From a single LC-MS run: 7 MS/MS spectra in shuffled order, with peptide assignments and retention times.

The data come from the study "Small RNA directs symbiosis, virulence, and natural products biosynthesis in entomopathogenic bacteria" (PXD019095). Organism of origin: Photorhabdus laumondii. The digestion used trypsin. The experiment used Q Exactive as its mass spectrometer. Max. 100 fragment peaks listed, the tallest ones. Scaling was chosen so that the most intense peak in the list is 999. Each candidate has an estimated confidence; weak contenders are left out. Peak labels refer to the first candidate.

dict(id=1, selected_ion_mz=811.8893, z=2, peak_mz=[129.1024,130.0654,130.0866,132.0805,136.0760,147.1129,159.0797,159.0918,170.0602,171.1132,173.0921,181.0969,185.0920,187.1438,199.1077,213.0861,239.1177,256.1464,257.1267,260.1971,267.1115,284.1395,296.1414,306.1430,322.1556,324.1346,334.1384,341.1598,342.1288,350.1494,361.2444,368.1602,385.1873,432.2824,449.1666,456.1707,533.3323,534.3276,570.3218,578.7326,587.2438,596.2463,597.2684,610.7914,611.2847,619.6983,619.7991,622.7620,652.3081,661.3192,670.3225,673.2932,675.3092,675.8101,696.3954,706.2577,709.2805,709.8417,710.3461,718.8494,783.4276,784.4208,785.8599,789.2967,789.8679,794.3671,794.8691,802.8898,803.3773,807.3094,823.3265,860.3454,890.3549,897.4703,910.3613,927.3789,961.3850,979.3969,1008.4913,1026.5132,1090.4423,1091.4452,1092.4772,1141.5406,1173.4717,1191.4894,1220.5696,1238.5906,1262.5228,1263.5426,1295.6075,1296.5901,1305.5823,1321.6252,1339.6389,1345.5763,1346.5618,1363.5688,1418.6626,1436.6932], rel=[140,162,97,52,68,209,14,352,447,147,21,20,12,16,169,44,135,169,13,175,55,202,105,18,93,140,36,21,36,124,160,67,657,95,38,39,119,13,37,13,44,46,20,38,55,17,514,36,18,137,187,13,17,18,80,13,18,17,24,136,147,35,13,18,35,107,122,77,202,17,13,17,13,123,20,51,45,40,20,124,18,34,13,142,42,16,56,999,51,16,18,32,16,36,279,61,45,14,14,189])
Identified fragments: y1 +K (147.1129) | y2 +L (260.1971) | y3 +T (361.2444) | y4 +A (432.2824) | y5 +T (533.3323) | y6 +Y (696.3954) | y7 +S (783.4276) | y8 +N (897.4703) | y9 +E (1026.5132) | y10 +D (1141.5406) | y11 +P (1238.5906) | y11 2+ (619.7991) | y12 +T (1339.6389) | y12 2+ (670.3225) | y13 +P (1436.6932) | y13 2+ (718.8494) | b2 +WP (284.1395) | b3 +T (385.1873) | b5 +PD (597.2684) | b8 +ENS (927.3789) | b9 +Y (1090.4423) | b10 +T (1191.4894) | b11 +A (1262.5228) | b12 +T (1363.5688) | y1-H2O (129.1024) | y1-NH3 (130.0866) | y9-H2O (1008.4913) | y11-H2O (1220.5696) | y11-H2O 2+ (610.7914) | y11-NH3 2+ (611.2847) | y12-H2O (1321.6252) | y12-H2O 2+ (661.3192) | y13-H2O 2+ (709.8417) | b7-NH3 (823.3265) | b8-NH3 (910.3613) | b12-H2O (1345.5763) | b12-NH3 (1346.5618) | a2 (256.1464) | precursor-H2O 2+ (802.8898) | precursor-NH3 2+ (803.3773) | internal-PT-CO (171.1132) | internal-TA (173.0921) | internal-PT-H2O (181.0969) | internal-PD-CO (185.0920) | internal-PT (199.1077) | internal-PD (213.0861) | internal-PDE (342.1288) | internal-PDEN (456.1707) | Y immonium (136.0760) | W immonium (159.0918) | y5 isotope (534.3276) | y13-H2O 2+ isotope (710.3461) | y7 isotope (784.4208) | b11 isotope (1263.5426)
Best match: WPTPDENSYTATLK [firm]
Elution time: 40.9 minutes

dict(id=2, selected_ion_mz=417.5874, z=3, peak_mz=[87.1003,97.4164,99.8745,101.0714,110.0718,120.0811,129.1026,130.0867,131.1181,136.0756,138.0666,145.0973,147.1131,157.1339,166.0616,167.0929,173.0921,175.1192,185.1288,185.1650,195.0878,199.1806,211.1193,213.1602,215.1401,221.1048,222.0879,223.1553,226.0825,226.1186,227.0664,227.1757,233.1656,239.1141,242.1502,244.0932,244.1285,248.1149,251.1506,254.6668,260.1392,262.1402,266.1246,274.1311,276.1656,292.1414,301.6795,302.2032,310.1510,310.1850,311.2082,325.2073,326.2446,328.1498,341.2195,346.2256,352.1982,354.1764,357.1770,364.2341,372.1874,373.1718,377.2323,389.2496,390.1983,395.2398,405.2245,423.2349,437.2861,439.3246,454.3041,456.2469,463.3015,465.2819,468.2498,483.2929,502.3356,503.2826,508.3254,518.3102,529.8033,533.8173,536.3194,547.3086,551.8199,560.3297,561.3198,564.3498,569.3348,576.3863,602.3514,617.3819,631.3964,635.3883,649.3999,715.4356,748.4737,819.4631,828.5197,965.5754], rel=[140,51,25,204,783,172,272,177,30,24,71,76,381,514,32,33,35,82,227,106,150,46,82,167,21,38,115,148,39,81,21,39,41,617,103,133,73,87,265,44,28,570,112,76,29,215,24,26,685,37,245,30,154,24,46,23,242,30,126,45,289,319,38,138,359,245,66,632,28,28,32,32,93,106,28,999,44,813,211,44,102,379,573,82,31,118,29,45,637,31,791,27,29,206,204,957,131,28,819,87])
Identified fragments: y1 +K (147.1131) | y2 +D (262.1402) | y3 +Q (390.1983) | y4 +L (503.2826) | y5 +V (602.3514) | y5 2+ (301.6795) | y6 +I (715.4356) | y7 +L (828.5197) | y8 +H (965.5754) | y8 2+ (483.2929) | y9 2+ +T (533.8173) | y10 2+ +A (569.3348) | b2 +LA (185.1288) | b4 +TH (423.2349) | b5 +L (536.3194) | b6 +I (649.3999) | b6 2+ (325.2073) | b7 +V (748.4737) | y1-H2O (129.1026) | y1-NH3 (130.0867) | y2-H2O (244.1285) | y3-H2O (372.1874) | y3-NH3 (373.1718) | y10-H2O 2+ (560.3297) | b4-H2O (405.2245) | b5-H2O (518.3102) | b6-H2O (631.3964) | a2 (157.1339) | a4 (395.2398) | a5 (508.3254) | internal-AT-CO (145.0973) | internal-AT (173.0921) | internal-IV-CO (185.1650) | internal-LI-CO (199.1806) | internal-TH-CO (211.1193) | internal-IV (213.1602) | internal-TH-H2O (221.1048) | internal-HL-CO (223.1553) | internal-LI (227.1757) | internal-TH (239.1141) | internal-LQ (242.1502) | internal-QD (244.0932) | internal-HL (251.1506) | internal-ATH-H2O (292.1414) | internal-ATH (310.1510) | internal-LIV (326.2446) | internal-VLQ (341.2195) | internal-THL (352.1982) | internal-LQD (357.1770) | internal-HLI (364.2341) | internal-LIVL (439.3246) | internal-IVLQ (454.3041) | internal-VLQD (456.2469) | internal-HLIV (463.3015) | internal-THLI (465.2819) | Q immonium (101.0714) | H immonium (110.0718)
Best match: LATHLIVLQDK [firm]
Elution time: 34.2 minutes

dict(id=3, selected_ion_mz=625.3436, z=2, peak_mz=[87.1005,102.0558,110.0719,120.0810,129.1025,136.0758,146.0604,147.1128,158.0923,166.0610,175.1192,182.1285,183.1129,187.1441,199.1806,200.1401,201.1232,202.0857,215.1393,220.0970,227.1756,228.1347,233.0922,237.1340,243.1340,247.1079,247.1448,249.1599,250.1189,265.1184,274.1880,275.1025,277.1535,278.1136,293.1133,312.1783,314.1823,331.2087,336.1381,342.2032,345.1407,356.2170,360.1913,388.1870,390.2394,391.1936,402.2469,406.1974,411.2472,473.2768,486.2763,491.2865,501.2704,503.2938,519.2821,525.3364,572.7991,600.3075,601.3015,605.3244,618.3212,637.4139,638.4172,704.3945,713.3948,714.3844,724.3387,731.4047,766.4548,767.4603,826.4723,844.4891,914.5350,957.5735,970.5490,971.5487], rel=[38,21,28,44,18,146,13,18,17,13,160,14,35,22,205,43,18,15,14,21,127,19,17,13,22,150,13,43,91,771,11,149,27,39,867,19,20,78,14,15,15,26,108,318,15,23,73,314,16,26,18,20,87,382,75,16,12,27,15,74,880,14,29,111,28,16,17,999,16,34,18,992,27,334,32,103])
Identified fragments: y1 +R (175.1192) | y2 +V (274.1880) | y3 +G (331.2087) | y4 +A (402.2469) | y5 +T (503.2938) | y6 +D (618.3212) | y7 +I (731.4047) | y8 +L (844.4891) | y9 +I (957.5735) | b2 +EY (293.1133) | b3 +I (406.1974) | b4 +L (519.2821) | y1-NH3 (158.0923) | y3-NH3 (314.1823) | y6-H2O (600.3075) | y7-H2O (713.3948) | y7-NH3 (714.3844) | y8-H2O (826.4723) | b2-H2O (275.1025) | b3-H2O (388.1870) | b4-H2O (501.2704) | a1 (102.0558) | a2 (265.1184) | a4 (491.2865) | internal-IL-CO (199.1806) | internal-IL (227.1756) | internal-AGV (228.1347) | internal-YI-CO (249.1599) | internal-YI (277.1535) | internal-LID (342.2032) | internal-DTAG (345.1407) | internal-YIL (390.2394) | Y immonium (136.0758) | y6-H2O isotope (601.3015)
Best match: EYILIDTAGVR [firm]
Elution time: 45.4 minutes

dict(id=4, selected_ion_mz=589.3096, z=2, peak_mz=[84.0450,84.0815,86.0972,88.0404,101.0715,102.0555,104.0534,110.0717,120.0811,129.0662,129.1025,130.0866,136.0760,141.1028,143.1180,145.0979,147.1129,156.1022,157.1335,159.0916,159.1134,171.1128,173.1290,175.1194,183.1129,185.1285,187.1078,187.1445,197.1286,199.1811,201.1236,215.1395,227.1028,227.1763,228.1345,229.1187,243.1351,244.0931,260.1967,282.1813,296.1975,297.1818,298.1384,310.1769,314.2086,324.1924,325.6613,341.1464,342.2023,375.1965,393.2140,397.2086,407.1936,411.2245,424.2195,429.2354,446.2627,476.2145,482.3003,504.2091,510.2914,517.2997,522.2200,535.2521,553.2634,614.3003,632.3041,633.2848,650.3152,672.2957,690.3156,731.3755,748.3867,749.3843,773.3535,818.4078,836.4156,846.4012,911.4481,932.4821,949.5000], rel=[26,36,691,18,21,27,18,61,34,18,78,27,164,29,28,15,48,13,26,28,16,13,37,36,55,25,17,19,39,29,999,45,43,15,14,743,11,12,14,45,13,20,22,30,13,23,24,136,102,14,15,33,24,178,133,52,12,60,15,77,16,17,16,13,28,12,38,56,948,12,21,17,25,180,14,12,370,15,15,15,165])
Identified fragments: y1 +K (147.1129) | y2 +Y (310.1769) | y3 +N (424.2195) | y4 +E (553.2634) | y5 +P (650.3152) | y5 2+ (325.6613) | y6 +V (749.3843) | y6 2+ (375.1965) | y7 +S (836.4156) | y8 +L (949.5000) | b2 +DL (229.1187) | b3 +L (342.2023) | b4 +S (429.2354) | y1-H2O (129.1025) | y1-NH3 (130.0866) | y3-NH3 (407.1936) | y4-H2O (535.2521) | y5-H2O (632.3041) | y5-NH3 (633.2848) | y6-H2O (731.3755) | y7-H2O (818.4078) | y8-NH3 (932.4821) | b3-H2O (324.1924) | b4-H2O (411.2245) | b5-H2O (510.2914) | a1 (88.0404) | a2 (201.1236) | a3 (314.2086) | internal-SV-CO (159.1134) | internal-SV (187.1078) | internal-VP (197.1286) | internal-LL-CO (199.1811) | internal-PE (227.1028) | internal-LL (227.1763) | internal-EN (244.0931) | internal-PEN (341.1464) | internal-PENY (504.2091) | E-H2O immonium (84.0450) | K-NH3 immonium (84.0815) | L/I immonium (86.0972) | E immonium (102.0555) | Y immonium (136.0760)
Best match: DLLSVPENYK [firm]
Elution time: 41.5 minutes

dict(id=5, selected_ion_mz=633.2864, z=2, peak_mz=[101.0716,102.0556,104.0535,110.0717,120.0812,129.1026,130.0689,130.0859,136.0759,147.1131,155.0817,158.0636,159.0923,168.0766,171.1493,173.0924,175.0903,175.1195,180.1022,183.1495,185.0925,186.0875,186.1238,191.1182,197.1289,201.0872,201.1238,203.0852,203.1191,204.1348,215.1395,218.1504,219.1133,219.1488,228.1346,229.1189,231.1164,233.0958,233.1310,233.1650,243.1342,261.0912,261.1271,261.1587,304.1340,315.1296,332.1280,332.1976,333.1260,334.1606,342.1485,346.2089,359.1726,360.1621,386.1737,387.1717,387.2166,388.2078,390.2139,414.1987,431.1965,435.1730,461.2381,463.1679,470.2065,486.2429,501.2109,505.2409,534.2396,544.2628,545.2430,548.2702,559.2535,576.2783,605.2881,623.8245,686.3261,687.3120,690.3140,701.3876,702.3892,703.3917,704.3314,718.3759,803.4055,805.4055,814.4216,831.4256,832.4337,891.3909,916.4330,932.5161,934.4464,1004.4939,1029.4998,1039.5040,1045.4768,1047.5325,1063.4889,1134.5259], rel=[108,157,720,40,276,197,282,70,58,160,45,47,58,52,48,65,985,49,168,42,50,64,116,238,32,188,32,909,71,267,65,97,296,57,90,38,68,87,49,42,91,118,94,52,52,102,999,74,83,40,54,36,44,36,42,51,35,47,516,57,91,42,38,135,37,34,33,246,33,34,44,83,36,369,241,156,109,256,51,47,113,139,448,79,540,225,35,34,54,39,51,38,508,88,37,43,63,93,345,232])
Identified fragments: y1 +K (147.1131) | y2 +G (204.1348) | y3 +W (390.2139) | y4 +D (505.2409) | y5 +A (576.2783) | y6 +Q (704.3314) | y7 +V (803.4055) | y8 +M (934.4464) | y9 +E (1063.4889) | y10 +A (1134.5259) | b2 +MA (203.0852) | b3 +E (332.1280) | b4 +M (463.1679) | y1-H2O (129.1026) | y1-NH3 (130.0859) | y2-H2O (186.1238) | y5-NH3 (559.2535) | y6-H2O (686.3261) | y6-NH3 (687.3120) | y8-H2O (916.4330) | y9-H2O (1045.4768) | a2 (175.0903) | a3 (304.1340) | a4 (435.1730) | internal-AE-CO (173.0924) | internal-AE (201.0872) | internal-MV-CO (203.1191) | internal-VQ (228.1346) | internal-MV (231.1164) | internal-EM-CO (233.0958) | internal-EM (261.0912) | internal-QAD (315.1296) | internal-EMV-H2O (342.1485) | internal-MVQ (359.1726) | internal-EMV (360.1621) | internal-VQAD (414.1987) | internal-AEMV (431.1965) | internal-QADW (501.2109) | Q immonium (101.0716) | E immonium (102.0556) | M immonium (104.0535) | W immonium (159.0923) | b3 isotope (333.1260)
Best match: MAEMVQADWGK [firm]
Probable second peptide in the scan: AFLESIGSDQAK (2+, m/z 633.32): y2 (218.1504) | b2 (219.1133) | b3 (332.1976) | y3 (346.2089) | b4 (461.2381) | b5 (548.2702) | y6 (605.2881) | b7 (718.3759) | b8 (805.4055) | y10 (1047.5325)
Elution time: 34.4 minutes

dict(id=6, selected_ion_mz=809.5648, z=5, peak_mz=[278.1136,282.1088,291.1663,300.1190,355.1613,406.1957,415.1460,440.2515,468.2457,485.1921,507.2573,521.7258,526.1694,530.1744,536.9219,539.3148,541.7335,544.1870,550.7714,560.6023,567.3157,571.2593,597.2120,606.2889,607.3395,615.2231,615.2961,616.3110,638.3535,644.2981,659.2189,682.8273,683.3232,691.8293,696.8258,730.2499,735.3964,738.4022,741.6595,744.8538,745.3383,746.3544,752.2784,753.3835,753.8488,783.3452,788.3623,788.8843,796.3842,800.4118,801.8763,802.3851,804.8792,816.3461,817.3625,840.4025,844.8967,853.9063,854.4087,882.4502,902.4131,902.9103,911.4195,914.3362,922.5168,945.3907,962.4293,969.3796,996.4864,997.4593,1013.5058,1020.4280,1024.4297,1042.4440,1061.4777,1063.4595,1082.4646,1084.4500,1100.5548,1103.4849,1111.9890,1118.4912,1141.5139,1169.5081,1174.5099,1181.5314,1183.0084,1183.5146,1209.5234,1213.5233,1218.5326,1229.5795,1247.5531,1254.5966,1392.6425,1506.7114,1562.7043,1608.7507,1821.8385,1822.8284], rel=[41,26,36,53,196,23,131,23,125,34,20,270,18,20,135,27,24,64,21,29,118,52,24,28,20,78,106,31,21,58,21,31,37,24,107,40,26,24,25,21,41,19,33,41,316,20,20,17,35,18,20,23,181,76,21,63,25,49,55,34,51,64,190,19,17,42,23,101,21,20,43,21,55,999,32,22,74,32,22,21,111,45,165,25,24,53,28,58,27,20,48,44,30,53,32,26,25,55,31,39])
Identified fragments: y3 +SGK (291.1663) | y4 +D (406.1957) | y6 +TH (644.2981) | y8 +GD (816.3461) | y9 +E (945.3907) | y10 +P (1042.4440) | y10 2+ (521.7258) | y11 +V (1141.5139) | y11 2+ (571.2593) | y12 +I (1254.5966) | y13 2+ +Q (691.8293) | y15 +PE (1608.7507) | y15 2+ (804.8792) | y15 3+ (536.9219) | y16 2+ +A (840.4025) | y16 3+ (560.6023) | y18 2+ +DE (962.4293) | y20 2+ +SD (1063.4595) | y21 2+ +P (1111.9890) | y21 3+ (741.6595) | y22 2+ +D (1169.5081) | b5 (607.3395) | b6 +Q (735.3964) | b8 +FM (1013.5058) | b8 2+ (507.2573) | b9 2+ +S (550.7714) | b10 +E (1229.5795) | b10 2+ (615.2961) | b11 +Y (1392.6425) | b11 2+ (696.8258) | b12 2+ +N (753.8488) | b14 2+ +LS (853.9063) | b15 +D (1821.8385) | b15 2+ (911.4195) | b19 2+ (1118.4912) | b20 2+ +E (1183.0084) | b21 2+ +A (1218.5326) | y10-H2O (1024.4297) | y13-H2O 2+ (682.8273) | y13-NH3 2+ (683.3232) | y21-NH3 2+ (1103.4849) | b8-NH3 (996.4864) | b10-H2O 2+ (606.2889) | b12-NH3 2+ (745.3383) | b13-NH3 2+ (801.8763) | b14-H2O 2+ (844.8967) | b15-H2O 2+ (902.4131) | b15-NH3 2+ (902.9103) | b21-H2O 2+ (1209.5234) | internal-YN (278.1136) | internal-SDP-H2O (282.1088) | internal-SDP (300.1190) | internal-PEQ (355.1613) | internal-DPSD (415.1460) | internal-PEQI (468.2457) | internal-PSDDE (544.1870) | internal-PEQIV (567.3157) | internal-PSDDEA (615.2231) | b13-NH3 2+ isotope (802.3851) | y8 isotope (817.3625) | b14 2+ isotope (854.4087) | b20 2+ isotope (1183.5146) | b15 isotope (1822.8284)
Best match: KMPLHQFMSEYNLSDPSDDEAPEQIVPEGDTHDSGK [firm]
Elution time: 46.3 minutes

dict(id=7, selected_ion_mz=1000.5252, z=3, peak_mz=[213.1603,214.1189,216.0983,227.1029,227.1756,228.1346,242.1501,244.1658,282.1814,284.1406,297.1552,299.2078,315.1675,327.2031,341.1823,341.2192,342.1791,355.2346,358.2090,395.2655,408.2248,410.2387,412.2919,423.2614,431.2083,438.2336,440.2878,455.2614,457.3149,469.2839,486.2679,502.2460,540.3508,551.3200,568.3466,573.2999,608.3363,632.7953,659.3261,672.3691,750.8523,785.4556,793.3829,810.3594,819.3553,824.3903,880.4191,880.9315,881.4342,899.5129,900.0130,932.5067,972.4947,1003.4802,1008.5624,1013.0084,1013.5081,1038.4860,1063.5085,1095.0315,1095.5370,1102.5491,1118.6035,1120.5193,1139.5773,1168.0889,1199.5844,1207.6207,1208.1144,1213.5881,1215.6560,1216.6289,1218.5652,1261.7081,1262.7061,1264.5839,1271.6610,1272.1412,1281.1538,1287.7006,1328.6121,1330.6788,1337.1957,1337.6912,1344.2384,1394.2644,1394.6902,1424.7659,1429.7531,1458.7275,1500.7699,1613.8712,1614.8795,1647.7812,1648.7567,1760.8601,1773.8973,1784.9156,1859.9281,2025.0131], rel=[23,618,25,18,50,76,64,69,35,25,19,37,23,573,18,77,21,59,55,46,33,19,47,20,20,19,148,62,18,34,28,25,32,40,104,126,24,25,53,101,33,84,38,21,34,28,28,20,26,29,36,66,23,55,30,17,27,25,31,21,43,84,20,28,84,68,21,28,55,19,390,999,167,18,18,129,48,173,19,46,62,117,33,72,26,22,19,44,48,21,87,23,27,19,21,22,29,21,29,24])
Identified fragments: y2 +PK (244.1658) | y3 +N (358.2090) | y4 +Q (486.2679) | y5 +S (573.2999) | y6 +V (672.3691) | y7 +I (785.4556) | y9 +WF (1118.6035) | y10 +P (1215.6560) | y10 2+ (608.3363) | y11 +D (1330.6788) | y12 +V (1429.7531) | y14 +IA (1613.8712) | y15 +C(cam) (1773.8973) | y18 +GGH (2025.0131) | y18 2+ (1013.0084) | y21 2+ +PGV (1139.5773) | y22 2+ +G (1168.0889) | y25 2+ +LQP (1337.1957) | b2 +VN (214.1189) | b3 +I (327.2031) | b4 +L (440.2878) | b5 +Q (568.3466) | b18 (1784.9156) | y3-NH3 (341.1823) | y23-H2O 2+ (1207.6207) | y24-NH3 2+ (1272.1412) | b4-NH3 (423.2614) | b5-NH3 (551.3200) | a3 (299.2078) | a4 (412.2919) | a5 (540.3508) | internal-IV (213.1603) | internal-SQ (216.0983) | internal-IL (227.1756) | internal-NI (228.1346) | internal-LQ (242.1501) | internal-PW (284.1406) | internal-VSQ-H2O (297.1552) | internal-VSQ (315.1675) | internal-NIL (341.2192) | internal-ILQ (355.2346) | internal-PGPGV (408.2248) | internal-PWF (431.2083) | internal-NILQ (469.2839) | y18 2+ isotope (1013.5081) | y23-H2O 2+ isotope (1208.1144) | y25 2+ isotope (1337.6912) | y14 isotope (1614.8795)
Best match: VNILQPGPGVGGHC(cam)IAVDPWFIVSQNPK [firm]
Elution time: 68.4 minutes